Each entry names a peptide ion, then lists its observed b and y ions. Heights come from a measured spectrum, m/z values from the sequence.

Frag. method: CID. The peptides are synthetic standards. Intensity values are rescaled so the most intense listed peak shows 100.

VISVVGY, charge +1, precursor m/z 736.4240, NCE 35
> 213.160;2 b2
> 239.103;2 y2
> 300.192;4 b3
> 338.171;11 y3
> 399.260;38 b4
> 437.239;10 y4
> 498.329;100 b5
> 524.271;22 y5
> 555.350;88 b6
> 637.356;7 y6

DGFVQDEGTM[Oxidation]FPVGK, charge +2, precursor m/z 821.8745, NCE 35
> 303.203;2 y3
> 320.124;28 b3
> 400.255;60 y4
> 419.193;19 b4
> 547.251;65 b5
> 548.753;13 y10++
> 612.782;11 y11++
> 662.278;51 b6
> 694.359;14 y6
> 735.850;9 y13++
> 764.361;4 y14++
> 791.321;22 b7
> 795.407;16 y7
> 848.342;4 b8
> 852.428;52 y8
> 949.390;7 b9
> 981.471;30 y9
> 1096.425;100 b10
> 1224.557;69 y11
> 1243.494;58 b11
> 1323.625;12 y12
> 1340.546;2 b12
> 1439.615;34 b13
> 1496.636;7 b14

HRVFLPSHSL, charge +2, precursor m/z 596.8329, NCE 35
> 219.134;5 y2
> 294.167;10 b2
> 356.193;14 y3
> 375.724;2 b6++
> 393.236;3 b3
> 400.719;2 y7++
> 419.240;5 b7++
> 443.225;5 y4
> 450.253;8 y8++
> 487.770;50 b8++
> 528.303;2 y9++
> 531.286;100 b9++
> 540.304;85 b4
> 653.388;78 b5
> 750.441;5 b6
> 800.430;3 y7
> 837.473;15 b7
> 899.499;5 y8
> 974.532;5 b8
> 1055.600;2 y9
> 1061.564;1 b9

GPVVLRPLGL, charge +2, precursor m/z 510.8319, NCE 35
> 155.081;6 b2
> 189.123;3 y2
> 254.150;24 b3
> 353.218;29 b4
> 399.260;48 y4
> 416.774;5 b8++
> 433.795;5 y8++
> 445.285;10 b9++
> 466.302;30 b5
> 482.321;4 y9++
> 555.361;59 y5
> 622.404;55 b6
> 668.445;100 y6
> 767.514;69 y7
> 832.540;10 b8
> 866.582;13 y8
> 889.562;3 b9

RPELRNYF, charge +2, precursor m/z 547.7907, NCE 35
> 166.086;13 y1
> 254.161;21 b2
> 326.698;15 b5++
> 329.150;7 y2
> 356.692;2 y5++
> 383.204;53 b3
> 383.720;35 b6++
> 421.214;6 y6++
> 443.193;7 y3
> 465.251;100 b7++
> 469.740;19 y7++
> 496.288;10 b4
> 599.294;3 y4
> 652.389;6 b5
> 712.378;51 y5
> 841.420;15 y6
> 929.495;24 b7
> 938.473;37 y7

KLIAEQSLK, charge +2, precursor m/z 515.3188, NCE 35
> 242.186;8 b2
> 260.197;2 y2
> 338.187;5 y6++
> 347.229;4 y3
> 355.270;11 b3
> 426.307;6 b4
> 475.287;12 y4
> 555.350;6 b5
> 604.330;12 y5
> 675.367;50 y6
> 683.409;2 b6
> 770.441;6 b7
> 788.451;100 y7
> 883.525;15 b8
> 901.535;83 y8

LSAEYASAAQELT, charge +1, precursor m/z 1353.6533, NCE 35
> 564.266;2 b5
> 632.325;2 y6
> 635.304;4 b6
> 719.357;6 y7
> 722.336;5 b7
> 790.394;4 y8
> 793.373;13 b8
> 864.410;17 b9
> 953.457;5 y9
> 992.468;24 b10
> 1082.500;2 y10
> 1121.511;73 b11
> 1153.537;3 y11
> 1234.595;100 b12

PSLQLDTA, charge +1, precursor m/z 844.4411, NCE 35
> 298.176;4 b3
> 426.235;33 b4
> 539.319;40 b5
> 547.272;5 y5
> 654.346;100 b6
> 660.356;6 y6
> 747.388;2 y7
> 755.393;39 b7

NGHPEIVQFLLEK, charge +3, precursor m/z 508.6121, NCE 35
> 147.113;1 y1
> 251.665;2 y4++
> 276.155;7 y2
> 309.131;1 b3
> 324.659;7 b6++
> 325.200;10 y5++
> 374.193;68 b7++
> 389.239;59 y3
> 438.763;100 y7++
> 495.305;4 y8++
> 502.324;29 y4
> 535.226;8 b5
> 559.826;6 y9++
> 568.298;26 b10++
> 608.353;6 y10++
> 624.840;22 b11++
> 648.310;69 b6
> 649.392;97 y5
> 676.882;3 y11++
> 689.362;23 b12++
> 705.393;10 y12++
> 747.378;28 b7
> 777.451;87 y6
> 875.437;8 b8
> 876.519;8 y7
> 1022.505;1 b9

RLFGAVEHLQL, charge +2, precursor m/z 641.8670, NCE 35
> 260.160;3 y2
> 373.245;2 y3
> 455.748;44 b8++
> 510.303;5 y4
> 512.290;30 b9++
> 545.319;4 b5
> 576.320;100 b10++
> 738.414;1 y6
> 773.430;16 b7
> 910.489;16 b8
> 1023.573;22 b9

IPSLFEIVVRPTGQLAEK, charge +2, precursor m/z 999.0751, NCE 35
> 298.176;3 b3
> 347.193;7 y3
> 411.260;3 b4
> 460.277;8 y4
> 500.283;1 y9++
> 558.329;4 b5
> 588.335;1 y5
> 626.377;9 b11++
> 645.357;10 y6
> 655.893;5 y12++
> 687.371;38 b6
> 720.414;8 y13++
> 746.404;3 y7
> 769.440;16 b14++
> 793.949;19 y14++
> 800.455;18 b7
> 825.983;24 b15++
> 843.457;82 y8
> 850.491;18 y15++
> 861.501;10 b16++
> 894.007;51 y16++
> 899.524;18 b8
> 926.022;21 b17++
> 942.533;99 y17++
> 1098.627;61 y10
> 1154.693;100 b10
> 1197.695;61 y11
> 1251.746;1 b11
> 1310.779;37 y12
> 1352.794;9 b12
> 1409.815;2 b13
> 1439.822;28 y13
> 1537.874;15 b14
> 1586.890;21 y14
> 1650.958;14 b15
> 1699.974;3 y15
> 1721.995;20 b16
> 1787.006;8 y16
> 1851.037;10 b17

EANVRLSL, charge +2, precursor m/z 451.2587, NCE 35
> 132.102;10 y1
> 201.087;16 b2
> 219.134;39 y2
> 315.130;3 b3
> 332.218;19 y3
> 342.195;2 b6++
> 351.219;11 y6++
> 385.711;20 b7++
> 386.737;12 y7++
> 414.198;7 b4
> 488.319;100 y4
> 570.299;6 b5
> 587.388;12 y5
> 683.383;8 b6
> 701.430;19 y6
> 770.416;11 b7

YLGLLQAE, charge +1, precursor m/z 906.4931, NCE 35
> 277.155;2 b2
> 334.176;11 b3
> 347.156;12 y3
> 447.260;22 b4
> 460.240;16 y4
> 560.344;46 b5
> 573.324;4 y5
> 630.346;20 y6
> 688.403;72 b6
> 743.430;6 y7
> 759.440;100 b7